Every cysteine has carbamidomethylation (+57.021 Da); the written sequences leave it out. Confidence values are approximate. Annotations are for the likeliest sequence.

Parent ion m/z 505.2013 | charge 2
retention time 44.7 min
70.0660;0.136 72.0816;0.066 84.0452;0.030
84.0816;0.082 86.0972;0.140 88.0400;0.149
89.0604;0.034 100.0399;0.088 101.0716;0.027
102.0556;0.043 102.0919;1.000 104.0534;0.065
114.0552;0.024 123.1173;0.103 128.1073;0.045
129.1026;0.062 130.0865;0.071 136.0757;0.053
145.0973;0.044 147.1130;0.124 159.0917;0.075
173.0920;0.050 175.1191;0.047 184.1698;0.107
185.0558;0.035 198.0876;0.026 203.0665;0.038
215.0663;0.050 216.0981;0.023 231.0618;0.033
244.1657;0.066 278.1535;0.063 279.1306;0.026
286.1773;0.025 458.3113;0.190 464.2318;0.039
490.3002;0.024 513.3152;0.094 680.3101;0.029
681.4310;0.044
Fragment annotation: y1 at 147.1130, y2 at 278.1535, y3 at 464.2318, y5 at 680.3101, b1 at 100.0399, b2 at 215.0663, y1-H2O at 129.1026, y1-NH3 at 130.0865, Imm-E-H2O at 84.0452, Imm-K-NH3 at 84.0816, Imm-D at 88.0400, Imm-E at 102.0556, Imm-M at 104.0534, Imm-W at 159.0917
First choice: (+42.01)-GDDSEWMK
Estimated confidence: 0.99
Modifications: acetylation on the N-terminus
Monoisotopic mass: 1008.3859 Da
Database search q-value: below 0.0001
From protein: TOG domain-containing protein (CKAP5, A0ABI7XVF3)
Species: Felis catus
Neutral mass: 1008.388 Da

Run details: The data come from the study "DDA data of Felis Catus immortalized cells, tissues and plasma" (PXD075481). The analysed material came from Felis catus. Resource study building a PeptideAtlas of the domestic cat proteome from immortalized feline cell lines, several tissues and serum using DDA proteomics. Tissues come from a single healthy cat, acquired as technical replicate runs; the aim is identification coverage, not comparison between groups. Sample conditions: material: brain tissue; health: healthy. Proteolysis: trypsin. Fragmentation was carried out by HCD, with Q Exactive HF as the instrument.